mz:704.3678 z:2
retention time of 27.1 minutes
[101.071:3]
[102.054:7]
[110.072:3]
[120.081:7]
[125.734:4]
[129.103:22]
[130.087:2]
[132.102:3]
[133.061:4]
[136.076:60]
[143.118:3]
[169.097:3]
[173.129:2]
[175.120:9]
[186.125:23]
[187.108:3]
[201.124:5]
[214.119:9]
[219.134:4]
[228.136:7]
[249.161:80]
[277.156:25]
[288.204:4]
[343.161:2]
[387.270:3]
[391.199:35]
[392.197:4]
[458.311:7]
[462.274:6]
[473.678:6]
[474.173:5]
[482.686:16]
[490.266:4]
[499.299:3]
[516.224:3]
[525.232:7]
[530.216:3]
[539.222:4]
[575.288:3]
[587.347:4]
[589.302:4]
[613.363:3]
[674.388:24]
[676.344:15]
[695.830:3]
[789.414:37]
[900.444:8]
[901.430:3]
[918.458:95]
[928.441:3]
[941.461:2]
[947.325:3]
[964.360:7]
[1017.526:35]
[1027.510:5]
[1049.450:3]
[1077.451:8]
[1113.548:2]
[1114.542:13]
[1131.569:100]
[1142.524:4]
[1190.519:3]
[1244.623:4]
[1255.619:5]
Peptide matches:
* YINVEDSEAVLR	0.90
PTMs: none | Monoisotopic mass: 1406.7042 Da | Precursor mass error: +12.0 ppm | Bond coverage: 10 of 11 | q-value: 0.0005 | Measured neutral mass: 1406.721 Da
Peak identities: 1131.569 y10, 918.458 y8, 249.161 a2, 136.076 Y immonium, 789.414 y7, 1017.526 y9, 391.199 b3, 277.156 b2, 674.388 y6, 186.125 internal NV-CO, 1114.542 y10-NH3, 214.119 internal NV, 175.120 y1, 900.444 y8-H2O, 102.054 E immonium, 458.311 y4, 228.136 internal IN, 462.274 a4, 587.347 y5, 288.204 y2, 490.266 b4, 901.430 y8-NH3, 387.270 y3, 1113.548 y10-H2O, 343.161 internal NVE

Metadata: The specimen is from Desulfofundulus sp. TPOSR. The sample: strain: TPOSR (DSM 110707); genome: GCF_011393055.1; material: cells; treatment: methanol (20 mM) as electron donor; time: mid-exponential phase. Protein digestion was performed with trypsin. MS2 spectra: HCD, acquired on Orbitrap Exploris 480.